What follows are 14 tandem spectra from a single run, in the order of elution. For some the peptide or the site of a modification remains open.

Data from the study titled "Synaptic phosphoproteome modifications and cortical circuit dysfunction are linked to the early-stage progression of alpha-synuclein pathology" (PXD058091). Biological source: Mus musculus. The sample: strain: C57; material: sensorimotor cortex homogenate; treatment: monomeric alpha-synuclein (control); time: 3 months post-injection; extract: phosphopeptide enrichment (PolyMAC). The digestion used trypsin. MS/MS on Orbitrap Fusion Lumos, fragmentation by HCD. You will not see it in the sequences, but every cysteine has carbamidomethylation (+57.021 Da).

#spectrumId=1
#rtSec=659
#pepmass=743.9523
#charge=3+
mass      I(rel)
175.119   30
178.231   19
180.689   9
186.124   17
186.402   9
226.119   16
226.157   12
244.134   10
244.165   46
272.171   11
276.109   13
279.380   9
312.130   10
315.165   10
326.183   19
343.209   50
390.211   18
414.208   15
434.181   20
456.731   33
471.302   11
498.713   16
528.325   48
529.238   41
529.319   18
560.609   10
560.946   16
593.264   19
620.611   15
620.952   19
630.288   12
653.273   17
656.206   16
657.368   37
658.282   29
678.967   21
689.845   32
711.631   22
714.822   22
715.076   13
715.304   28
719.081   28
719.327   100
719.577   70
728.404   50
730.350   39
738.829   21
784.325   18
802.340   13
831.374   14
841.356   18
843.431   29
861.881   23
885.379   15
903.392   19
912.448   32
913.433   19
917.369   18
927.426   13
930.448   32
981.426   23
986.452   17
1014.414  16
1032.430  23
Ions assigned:
m/z 175.119: y1
m/z 390.211: y3
m/z 730.350: y6
m/z 738.829: y12++
m/z 312.130: b3
m/z 689.845: y12-H3PO4++
m/z 656.206: b6-H3PO4
Suggested sequence: SSHCDS(ph)PPRSQT(ph)PQDTNR - more likely than not, 70% or SSHCDS(ph)PPRS(ph)QTPQDTNR - less likely, 15% or none of these - less likely, 15%
Protein: BCL2/adenovirus E1B 19 kDa protein-interacting protein 3 (Bnip3, O55003)
Protein's organism: Mus musculus

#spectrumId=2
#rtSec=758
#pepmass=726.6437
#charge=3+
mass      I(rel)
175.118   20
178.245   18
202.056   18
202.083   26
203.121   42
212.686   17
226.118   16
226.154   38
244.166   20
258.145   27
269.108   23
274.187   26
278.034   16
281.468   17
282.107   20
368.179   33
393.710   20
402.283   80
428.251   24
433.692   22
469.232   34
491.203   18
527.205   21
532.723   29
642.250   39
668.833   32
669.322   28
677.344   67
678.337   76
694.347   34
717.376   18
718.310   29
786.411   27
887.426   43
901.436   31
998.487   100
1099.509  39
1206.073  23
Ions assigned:
m/z 402.283: y3
m/z 717.376: y6
m/z 368.179: b3
m/z 469.232: b4
m/z 491.203: b8++
m/z 786.411: y7-H3PO4
m/z 393.710: y7-H3PO4++
m/z 433.692: y7-H2O++
m/z 901.436: y8-H3PO4
m/z 998.487: y9-H3PO4
m/z 532.723: b9-H2O++
m/z 203.121: a2
m/z 527.205: int HTQC
Suggested sequence: VMHTQCHSTPDS(ph)AEDVRK - highly likely, 90%
Monoisotopic mass: 2176.9031 Da
Mass error: +2.8 ppm
Protein: Alpha-2-HS-glycoprotein (Ahsg, P29699)
Protein's organism: Mus musculus
Order taken from the database: V1-H3, Q5-S8, T9-S12, A13-D15, V16-K18

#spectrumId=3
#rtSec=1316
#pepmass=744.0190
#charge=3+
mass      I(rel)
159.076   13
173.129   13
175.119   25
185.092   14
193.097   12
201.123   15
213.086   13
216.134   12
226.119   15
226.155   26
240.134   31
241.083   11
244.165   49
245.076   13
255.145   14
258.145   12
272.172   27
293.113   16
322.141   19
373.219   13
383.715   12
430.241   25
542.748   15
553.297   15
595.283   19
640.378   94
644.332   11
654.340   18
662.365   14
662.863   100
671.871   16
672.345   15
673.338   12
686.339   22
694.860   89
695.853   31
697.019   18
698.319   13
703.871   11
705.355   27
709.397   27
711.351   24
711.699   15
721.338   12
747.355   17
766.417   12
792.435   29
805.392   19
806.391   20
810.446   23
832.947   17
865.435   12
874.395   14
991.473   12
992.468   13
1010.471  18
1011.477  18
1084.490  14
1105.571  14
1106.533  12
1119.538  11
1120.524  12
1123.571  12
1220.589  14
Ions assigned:
m/z 175.119: y1
m/z 272.172: y2
m/z 373.219: y3
m/z 430.241: y4
m/z 640.378: y6
m/z 159.076: b2
m/z 322.141: b3
m/z 1010.471: b9
m/z 255.145: y2-NH3
m/z 709.397: y7-H3PO4
m/z 810.446: y8-H3PO4
m/z 992.468: b9-H2O
m/z 1011.477: b9 13C
Suggested sequence: TGYETSKKDPSQTS(ph)PLGTPR - almost certain, 98%
Monoisotopic mass: 2229.0315 Da
Mass error: +1.7 ppm
Protein: Pleckstrin homology domain-containing family A member 6 (Plekha6, Q7TQG1)
Protein's organism: Mus musculus
Order taken from the database: T1-G2, E4-D9, P10-S14, P15-L16

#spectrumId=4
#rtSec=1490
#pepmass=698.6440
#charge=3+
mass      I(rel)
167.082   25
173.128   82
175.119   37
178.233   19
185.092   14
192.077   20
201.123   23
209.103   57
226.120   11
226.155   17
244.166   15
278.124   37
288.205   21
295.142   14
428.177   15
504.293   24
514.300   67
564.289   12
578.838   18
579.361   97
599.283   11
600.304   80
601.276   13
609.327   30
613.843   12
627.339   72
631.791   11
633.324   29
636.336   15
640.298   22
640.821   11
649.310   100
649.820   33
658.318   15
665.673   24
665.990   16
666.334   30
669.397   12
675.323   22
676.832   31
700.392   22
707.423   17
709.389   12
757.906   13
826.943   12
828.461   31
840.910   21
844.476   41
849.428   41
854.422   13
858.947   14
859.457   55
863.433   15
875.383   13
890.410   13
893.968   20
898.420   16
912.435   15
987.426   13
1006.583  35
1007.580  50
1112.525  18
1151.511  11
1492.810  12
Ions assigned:
m/z 175.119: y1
m/z 288.205: y2
m/z 514.300: y4
m/z 828.461: y7
m/z 609.327: y11++
m/z 201.123: b2
m/z 700.392: y13-H3PO4++
m/z 898.420: y16-H3PO4++
m/z 173.128: a2
m/z 665.990: precursor-H3PO4+++
Suggested sequence: TVS(ph)DNS(ph)LSSSKEGKPELR - less likely, 35% or TVS(ph)DNSLS(ph)SSKEGKPELR - less likely, 20% or TVS(ph)DNSLSS(ph)SKEGKPELR - less likely, 10% or TVS(ph)DNSLSSS(ph)KEGKPELR - less likely, 10% or none of these - less likely, 25%

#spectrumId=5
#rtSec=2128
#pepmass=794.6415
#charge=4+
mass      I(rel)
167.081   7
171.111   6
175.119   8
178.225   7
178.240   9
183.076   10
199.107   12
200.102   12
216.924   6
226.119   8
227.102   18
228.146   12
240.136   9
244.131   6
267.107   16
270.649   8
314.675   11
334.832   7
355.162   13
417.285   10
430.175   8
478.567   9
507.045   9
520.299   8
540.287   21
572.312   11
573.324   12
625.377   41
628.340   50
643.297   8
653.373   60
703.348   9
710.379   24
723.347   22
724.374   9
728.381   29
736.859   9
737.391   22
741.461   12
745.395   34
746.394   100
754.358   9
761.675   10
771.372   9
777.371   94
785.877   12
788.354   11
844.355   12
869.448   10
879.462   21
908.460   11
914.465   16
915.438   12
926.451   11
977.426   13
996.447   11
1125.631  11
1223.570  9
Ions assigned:
m/z 417.285: y4
m/z 741.461: y7
m/z 908.460: y8
m/z 228.146: b2
m/z 540.287: b5
m/z 270.649: b5++
m/z 653.373: b6
m/z 879.462: b8
m/z 1125.631: y11-H3PO4
m/z 625.377: a6
Suggested sequence: ARPSQLPEQSSSAQQNGSVSDIS(ph)PVQAAKK - more likely than not, 70% or ARPSQLPEQS(ph)SSAQQNGSVSDISPVQAAKK - less likely, 5% or none of these - less likely, 25%

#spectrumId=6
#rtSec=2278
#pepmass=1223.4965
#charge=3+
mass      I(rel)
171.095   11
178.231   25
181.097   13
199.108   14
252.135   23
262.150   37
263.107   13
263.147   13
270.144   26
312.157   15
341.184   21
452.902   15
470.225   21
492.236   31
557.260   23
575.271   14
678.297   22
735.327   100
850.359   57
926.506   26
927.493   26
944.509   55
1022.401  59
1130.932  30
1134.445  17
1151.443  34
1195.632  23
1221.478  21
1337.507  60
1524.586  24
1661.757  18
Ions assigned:
m/z 262.150: y2
m/z 492.236: y4
m/z 678.297: y6
m/z 735.327: y7
m/z 850.359: y8
m/z 1022.401: y10
m/z 1151.443: y11
m/z 1337.507: y13
m/z 575.271: b6
m/z 944.509: b9
m/z 1524.586: b30++
m/z 312.157: b3-H2O
m/z 557.260: b6-H2O
m/z 926.506: b9-H2O
m/z 927.493: b9-NH3
m/z 1195.632: b12-H3PO4
m/z 181.097: int PT-H2O
m/z 199.108: int PT
m/z 252.135: int PTA-H2O
m/z 270.144: int PTA
m/z 341.184: int PTAA
m/z 470.225: int PTAAE
Suggested sequence: LSESSALKQPAT(ph)PTAAESS(ph)EGEGEEGDDGGETESR - less likely, 35% or LSESSALKQPAT(ph)PTAAES(ph)SEGEGEEGDDGGETESR - less likely, 25% or LSESSALKQPAT(ph)PT(ph)AAESSEGEGEEGDDGGETESR - less likely, 15% or LSESSALKQPATPTAAES(ph)S(ph)EGEGEEGDDGGETESR - less likely, 5% or none of these - less likely, 20%
Protein: ATPase WRNIP1 (Wrnip1, Q91XU0)
Protein's organism: Mus musculus

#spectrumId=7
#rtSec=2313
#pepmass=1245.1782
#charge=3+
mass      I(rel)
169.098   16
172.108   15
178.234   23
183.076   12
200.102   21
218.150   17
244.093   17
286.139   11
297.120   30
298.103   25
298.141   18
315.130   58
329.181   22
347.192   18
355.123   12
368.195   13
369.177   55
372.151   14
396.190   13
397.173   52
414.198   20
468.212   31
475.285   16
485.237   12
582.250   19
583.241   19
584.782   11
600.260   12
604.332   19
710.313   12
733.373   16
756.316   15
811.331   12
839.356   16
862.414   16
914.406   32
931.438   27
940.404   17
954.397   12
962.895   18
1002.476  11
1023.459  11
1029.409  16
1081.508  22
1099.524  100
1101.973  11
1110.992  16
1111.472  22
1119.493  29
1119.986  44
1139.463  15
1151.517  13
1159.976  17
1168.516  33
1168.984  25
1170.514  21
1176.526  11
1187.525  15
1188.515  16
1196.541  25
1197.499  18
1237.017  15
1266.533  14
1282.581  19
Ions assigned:
m/z 218.150: y2
m/z 347.192: y3
m/z 475.285: y4
m/z 604.332: y5
m/z 733.373: y6
m/z 862.414: y7
m/z 1029.409: y8
m/z 1197.499: y10
m/z 200.102: b2
m/z 315.130: b3
m/z 414.198: b4
m/z 485.237: b5
m/z 600.260: b6
m/z 1187.525: b11
m/z 329.181: y3-H2O
m/z 931.438: y8-H3PO4
m/z 1002.476: y9-H3PO4
m/z 1099.524: y10-H3PO4
m/z 1266.533: y11-H3PO4
m/z 962.895: y17-H3PO4++
m/z 183.076: b2-NH3
m/z 297.120: b3-H2O
m/z 298.103: b3-NH3
m/z 396.190: b4-H2O
m/z 397.173: b4-NH3
m/z 468.212: b5-NH3
m/z 582.250: b6-H2O
m/z 583.241: b6-NH3
m/z 710.313: b7-H2O
m/z 839.356: b8-NH3
m/z 940.404: b9-NH3
m/z 1282.581: b12-H2O
m/z 172.108: a2
m/z 169.098: int PA
m/z 244.093: int DQ
m/z 286.139: int ADV
m/z 298.141: int PAE
m/z 372.151: int DQQ
Suggested sequence: QADVADQQTTELPAENGETENQS(ph)PAS(ph)EEEKEAK - highly likely, 95%
Monoisotopic mass: 3732.5201 Da
Mass error: -2.0 ppm
Protein: Non-histone chromosomal protein HMG-14 (Hmgn1, P18608)
Protein's organism: Mus musculus
Order taken from the database: Q1-A2, Q7-E11, L12-S23, P24-A25, A32-K33

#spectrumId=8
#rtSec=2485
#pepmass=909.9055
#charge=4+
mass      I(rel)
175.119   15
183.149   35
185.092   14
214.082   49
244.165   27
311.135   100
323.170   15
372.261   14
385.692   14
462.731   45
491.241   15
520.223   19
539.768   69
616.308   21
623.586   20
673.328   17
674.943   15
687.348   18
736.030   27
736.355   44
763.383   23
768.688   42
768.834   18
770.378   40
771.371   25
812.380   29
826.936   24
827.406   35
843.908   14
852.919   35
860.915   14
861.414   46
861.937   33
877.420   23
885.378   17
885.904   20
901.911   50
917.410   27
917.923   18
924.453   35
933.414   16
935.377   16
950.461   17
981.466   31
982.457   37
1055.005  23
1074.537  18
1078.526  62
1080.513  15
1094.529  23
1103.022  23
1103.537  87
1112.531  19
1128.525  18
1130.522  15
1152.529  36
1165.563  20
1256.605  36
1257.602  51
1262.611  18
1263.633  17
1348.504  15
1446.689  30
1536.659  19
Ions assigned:
m/z 175.119: y1
m/z 616.308: y6
m/z 673.328: y7
m/z 770.378: y8
m/z 385.692: y8++
m/z 827.406: y9
m/z 924.453: y10
m/z 462.731: y10++
m/z 981.466: y11
m/z 491.241: y11++
m/z 1078.526: y12
m/z 539.768: y12++
m/z 1165.563: y13
m/z 1262.611: y14
m/z 1446.689: y16
m/z 623.586: b17+++
m/z 674.943: b19+++
m/z 885.904: b17-H3PO4++
m/z 323.170: int PGPA
m/z 520.223: int PGGHGN
Suggested sequence: RDSDMAS(ph)HIQQPGGHGNPGPAPSPSPGPGPGPGASER - about even, 45% or RDS(ph)DMASHIQQPGGHGNPGPAPSPSPGPGPGPGASER - about even, 45%
Protein: Asc-type amino acid transporter 1 (Slc7a10, P63115)
Protein's organism: Mus musculus

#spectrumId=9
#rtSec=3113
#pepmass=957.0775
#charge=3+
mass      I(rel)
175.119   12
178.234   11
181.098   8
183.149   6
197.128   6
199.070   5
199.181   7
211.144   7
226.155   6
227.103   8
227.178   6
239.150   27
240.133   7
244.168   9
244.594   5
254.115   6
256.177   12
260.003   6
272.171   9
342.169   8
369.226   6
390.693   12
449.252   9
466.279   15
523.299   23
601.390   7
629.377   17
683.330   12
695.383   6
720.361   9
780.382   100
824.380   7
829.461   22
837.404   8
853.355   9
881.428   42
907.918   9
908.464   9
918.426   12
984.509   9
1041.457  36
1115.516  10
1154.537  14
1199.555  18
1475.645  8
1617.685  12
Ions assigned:
m/z 175.119: y1
m/z 272.171: y2
m/z 369.226: y3
m/z 466.279: y4
m/z 523.299: y5
m/z 683.330: y6
m/z 342.169: y6++
m/z 780.382: y7
m/z 390.693: y7++
m/z 881.428: y8
m/z 1041.457: y9
m/z 1154.537: y10
m/z 256.177: b2
m/z 629.377: b5
m/z 829.461: b7
m/z 449.252: y4-NH3
m/z 239.150: b2-NH3
m/z 1199.555: b11-H3PO4
m/z 1617.685: b15-H3PO4
Suggested sequence: VRPYIAEGES(ph)DTDSDLCTPCGPPPR - more likely than not, 75% or VRPYIAEGESDTDS(ph)DLCTPCGPPPR - less likely, 10% or VRPYIAEGESDT(ph)DSDLCTPCGPPPR - less likely, 10%

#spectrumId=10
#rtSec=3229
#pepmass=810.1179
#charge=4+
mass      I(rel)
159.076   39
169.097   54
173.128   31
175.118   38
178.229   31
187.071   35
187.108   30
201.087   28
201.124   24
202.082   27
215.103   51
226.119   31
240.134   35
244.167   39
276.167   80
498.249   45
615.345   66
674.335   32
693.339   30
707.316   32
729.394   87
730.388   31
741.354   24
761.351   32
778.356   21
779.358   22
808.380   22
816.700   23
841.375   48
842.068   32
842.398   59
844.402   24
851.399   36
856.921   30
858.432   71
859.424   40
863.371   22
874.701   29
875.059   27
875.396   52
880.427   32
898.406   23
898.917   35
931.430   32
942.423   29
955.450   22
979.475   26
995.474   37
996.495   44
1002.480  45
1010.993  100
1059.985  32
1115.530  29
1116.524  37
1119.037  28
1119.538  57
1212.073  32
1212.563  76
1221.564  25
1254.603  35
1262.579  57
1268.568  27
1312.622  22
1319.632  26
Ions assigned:
m/z 175.118: y1
m/z 276.167: y2
m/z 615.345: y5
m/z 729.394: y6
m/z 858.432: y7
m/z 498.249: y8++
m/z 856.921: y14++
m/z 1059.985: y17++
m/z 215.103: b2
m/z 1010.993: y17-H3PO4++
m/z 1119.037: y19-H3PO4++
m/z 1212.073: y21-H3PO4++
m/z 1262.579: y22-H3PO4++
m/z 187.108: a2
m/z 1119.538: y19-H3PO4++ 13C
Suggested sequence: VDNSSLTGESEPQT(ph)RSPEFTHENPLETR - about even, 45% or VDNSSLTGESEPQTRS(ph)PEFTHENPLETR - about even, 40%
Protein: Sodium/potassium-transporting ATPase subunit alpha-2 (Atp1a2, Q6PIE5)
Protein's organism: Mus musculus

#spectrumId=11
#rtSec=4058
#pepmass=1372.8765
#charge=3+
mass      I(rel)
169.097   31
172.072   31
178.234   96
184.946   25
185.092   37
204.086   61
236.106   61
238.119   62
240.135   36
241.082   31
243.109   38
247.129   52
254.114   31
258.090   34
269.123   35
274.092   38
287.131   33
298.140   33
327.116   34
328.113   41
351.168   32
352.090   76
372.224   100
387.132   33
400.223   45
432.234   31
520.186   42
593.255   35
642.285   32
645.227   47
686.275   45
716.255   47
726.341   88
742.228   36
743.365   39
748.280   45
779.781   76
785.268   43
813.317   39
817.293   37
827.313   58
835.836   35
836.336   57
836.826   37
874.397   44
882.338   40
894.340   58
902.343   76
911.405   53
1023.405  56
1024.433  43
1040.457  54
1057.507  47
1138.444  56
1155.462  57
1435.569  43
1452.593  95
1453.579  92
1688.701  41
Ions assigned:
m/z 247.129: y2
m/z 911.405: y8
m/z 1040.457: y9
m/z 1155.462: y10
m/z 1452.593: y13
m/z 902.343: y16++
m/z 287.131: b4
m/z 400.223: b5
m/z 743.365: b8
m/z 874.397: b9
m/z 642.285: y6-H2O
m/z 1023.405: y9-NH3
m/z 1138.444: y10-NH3
m/z 1435.569: y13-NH3
m/z 269.123: b4-H2O
m/z 726.341: b8-NH3
m/z 1057.507: b11-NH3
m/z 372.224: a5
m/z 298.140: int EAP
m/z 352.090: int PSS(ph)
m/z 387.132: int PCE
m/z 716.255: int PCEEEA
Suggested sequence: AASGITNQMSIDELS(ph)PCEEEAPSS(ph)PAEDEHNQNGNLD - more likely than not, 65% or AASGITNQMSIDELS(ph)PCEEEAPS(ph)SPAEDEHNQNGNLD - less likely, 15% or AASGITNQMS(ph)IDELSPCEEEAPSS(ph)PAEDEHNQNGNLD - less likely, 5% or none of these - less likely, 15%
Protein: Dual specificity calcium/calmodulin-dependent 3',5'-cyclic nucleotide phosphodiesterase 1B (Pde1b, Q01065)
Protein's organism: Mus musculus

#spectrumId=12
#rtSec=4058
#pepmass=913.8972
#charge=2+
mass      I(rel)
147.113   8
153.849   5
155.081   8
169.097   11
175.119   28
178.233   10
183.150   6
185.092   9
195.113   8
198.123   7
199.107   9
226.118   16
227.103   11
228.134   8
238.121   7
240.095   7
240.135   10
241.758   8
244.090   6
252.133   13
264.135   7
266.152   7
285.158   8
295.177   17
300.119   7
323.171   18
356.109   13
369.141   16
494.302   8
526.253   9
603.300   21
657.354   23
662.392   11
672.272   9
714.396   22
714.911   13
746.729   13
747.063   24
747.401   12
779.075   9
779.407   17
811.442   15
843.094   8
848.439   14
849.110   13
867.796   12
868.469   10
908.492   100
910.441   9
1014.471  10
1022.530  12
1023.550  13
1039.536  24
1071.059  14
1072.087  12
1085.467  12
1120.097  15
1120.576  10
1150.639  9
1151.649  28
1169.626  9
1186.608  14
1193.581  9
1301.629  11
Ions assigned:
m/z 175.119: y1
m/z 714.396: y7
m/z 811.442: y8
m/z 908.492: y9
m/z 1039.536: y10
m/z 1186.608: y11
m/z 1301.629: y12
m/z 244.090: b3-H3PO4
m/z 300.119: int PSD
Suggested sequence: SSS(ph)PSDFMPPLSQGPGR - more likely than not, 65% or S(ph)SSPSDFMPPLSQGPGR - less likely, 15% or SS(ph)SPSDFMPPLSQGPGR - less likely, 10%
Protein: Ubiquitin carboxyl-terminal hydrolase 54 (Usp54, Q8BL06)
Protein's organism: Mus musculus

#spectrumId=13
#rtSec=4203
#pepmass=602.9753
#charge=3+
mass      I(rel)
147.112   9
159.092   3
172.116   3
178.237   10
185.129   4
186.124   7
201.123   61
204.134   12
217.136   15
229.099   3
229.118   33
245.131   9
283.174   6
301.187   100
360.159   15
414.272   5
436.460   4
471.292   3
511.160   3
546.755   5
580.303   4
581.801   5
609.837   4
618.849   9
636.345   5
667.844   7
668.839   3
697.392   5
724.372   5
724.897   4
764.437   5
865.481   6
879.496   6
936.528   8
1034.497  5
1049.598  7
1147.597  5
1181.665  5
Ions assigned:
m/z 147.112: y1
m/z 204.134: y2
m/z 301.187: y3
m/z 414.272: y4
m/z 697.392: y7
m/z 581.801: y11++
m/z 667.844: y13++
m/z 724.372: y14++
m/z 229.118: b2
m/z 360.159: b3
m/z 186.124: y2-H2O
m/z 283.174: y3-H2O
m/z 879.496: y9-H3PO4
m/z 618.849: y13-H3PO4++
m/z 546.755: b10-H2O++
m/z 201.123: a2
m/z 185.129: int LA
m/z 217.136: int IM-CO
m/z 245.131: int IM
Suggested sequence: DIMLATGKLS(ph)PDAIPGK - almost certain, 99%
Monoisotopic mass: 1805.8998 Da
Mass error: +2.3 ppm
Protein: Fatty acid synthase (Fasn, P19096)
Protein's organism: Mus musculus
Order taken from the database: D1-I2, A5-T6, G7-S10, P11-A13

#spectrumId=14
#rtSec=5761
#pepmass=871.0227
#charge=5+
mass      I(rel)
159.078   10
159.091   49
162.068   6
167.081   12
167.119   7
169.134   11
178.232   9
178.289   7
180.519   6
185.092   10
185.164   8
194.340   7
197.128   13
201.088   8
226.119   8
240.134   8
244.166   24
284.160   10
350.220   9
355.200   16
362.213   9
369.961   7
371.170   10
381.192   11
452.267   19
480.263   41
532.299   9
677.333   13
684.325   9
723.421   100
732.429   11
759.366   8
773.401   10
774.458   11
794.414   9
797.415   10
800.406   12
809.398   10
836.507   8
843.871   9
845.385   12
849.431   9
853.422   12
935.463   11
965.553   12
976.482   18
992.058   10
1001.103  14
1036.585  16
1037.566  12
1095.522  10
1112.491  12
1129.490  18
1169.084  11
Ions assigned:
m/z 244.166: y2
m/z 723.421: y6
m/z 362.213: y6++
m/z 836.507: y7
m/z 965.553: y8
m/z 1036.585: y9
m/z 800.406: y13++
m/z 197.128: b2
m/z 284.160: b3
m/z 355.200: b4
m/z 1129.490: b11
m/z 169.134: a2
m/z 159.078: int SA
m/z 167.081: int PS-H2O
m/z 185.092: int PS
m/z 201.088: int AE
m/z 226.119: int APG
m/z 381.192: int PPW
m/z 480.263: int PPWV
m/z 159.091: immonium W
Suggested sequence: VPSAPGQES(ph)PVPDTKSTPPTRNEPTTPS(ph)WLAEIPPWVPK - less likely, 20% or VPSAPGQES(ph)PVPDTKSTPPTRNEPTT(ph)PSWLAEIPPWVPK - less likely, 10% or VPSAPGQESPVPDTKST(ph)PPTRNEPTTPS(ph)WLAEIPPWVPK - less likely, 10% or VPSAPGQES(ph)PVPDTKST(ph)PPTRNEPTTPSWLAEIPPWVPK - less likely, 10% or none of these - about even, 50%